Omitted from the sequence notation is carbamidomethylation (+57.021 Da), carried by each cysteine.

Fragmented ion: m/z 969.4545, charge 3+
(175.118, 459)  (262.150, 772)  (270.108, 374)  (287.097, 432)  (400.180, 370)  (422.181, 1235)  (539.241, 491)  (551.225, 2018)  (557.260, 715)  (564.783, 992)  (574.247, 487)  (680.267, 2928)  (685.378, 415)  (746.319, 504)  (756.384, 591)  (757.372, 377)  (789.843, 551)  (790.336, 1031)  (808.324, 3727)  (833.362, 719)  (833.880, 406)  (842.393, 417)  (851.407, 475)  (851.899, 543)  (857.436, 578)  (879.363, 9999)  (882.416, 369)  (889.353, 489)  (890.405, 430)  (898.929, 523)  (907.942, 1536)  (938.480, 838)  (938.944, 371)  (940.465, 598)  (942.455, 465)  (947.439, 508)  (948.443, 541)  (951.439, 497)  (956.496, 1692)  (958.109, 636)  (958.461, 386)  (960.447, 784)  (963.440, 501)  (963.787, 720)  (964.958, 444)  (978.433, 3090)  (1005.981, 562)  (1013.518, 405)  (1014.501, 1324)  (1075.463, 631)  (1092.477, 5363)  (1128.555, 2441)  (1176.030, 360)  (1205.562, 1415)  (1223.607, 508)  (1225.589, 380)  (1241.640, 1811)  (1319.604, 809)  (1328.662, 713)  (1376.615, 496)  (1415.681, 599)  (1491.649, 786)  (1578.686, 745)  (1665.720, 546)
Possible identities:
1. STGPDVKATVGDISSDGNLNVAQEECSR - 0.99
Modified residues: only the fixed ones; Molecular formula: C116H192N36O49S; Precursor error: +2.0 ppm; Explained intensity: 85%; Precursor neutral mass: 2905.342 Da; Residues the ladder does not order: S1-V6, K7-A8
Labelled peaks: y7+ = 879.36 | y9+ = 1092.48 | y6+ = 808.32 | y8+ = 978.43 | y5+ = 680.27 | b12+ = 1128.56 | y4+ = 551.23 | b13+ = 1241.64 | b10+ = 956.50 | b19++ = 907.94 | y10+ = 1205.56 | b21++ = 1014.50 | y3+ = 422.18 | b12++ = 564.78 | b10-H2O+ = 938.48 | y11+ = 1319.60 | y13+ = 1491.65 | y2+ = 262.15 | y14+ = 1578.69 | parent-NH3+++ = 963.79 | y15++ = 833.36 | b6+ = 557.26 | b14+ = 1328.66 | y9-NH3+ = 1075.46 | b15+ = 1415.68 | b8+ = 756.38 | b9+ = 857.44 | b21-NH3++ = 1005.98 | y14++ = 789.84 | y15+ = 1665.72 | b19-H2O++ = 898.93 | b13-H2O+ = 1223.61 | y13++ = 746.32 | parent-H2O+++ = 963.44 | y12+ = 1376.62 | b6-H2O+ = 539.24 | b18++ = 851.41 | y1+ = 175.12 | b20++ = 964.96 | DGN internal = 287.10 | b18-H2O++ = 842.39 | b11+ = 1013.52 | GPD internal = 270.11 | DGNL internal = 400.18

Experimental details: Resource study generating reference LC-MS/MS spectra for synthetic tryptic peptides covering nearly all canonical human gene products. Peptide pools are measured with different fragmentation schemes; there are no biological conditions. Experimental condition: run type: standard. The peptide ions were fragmented by HCD. Source: synthetic peptides.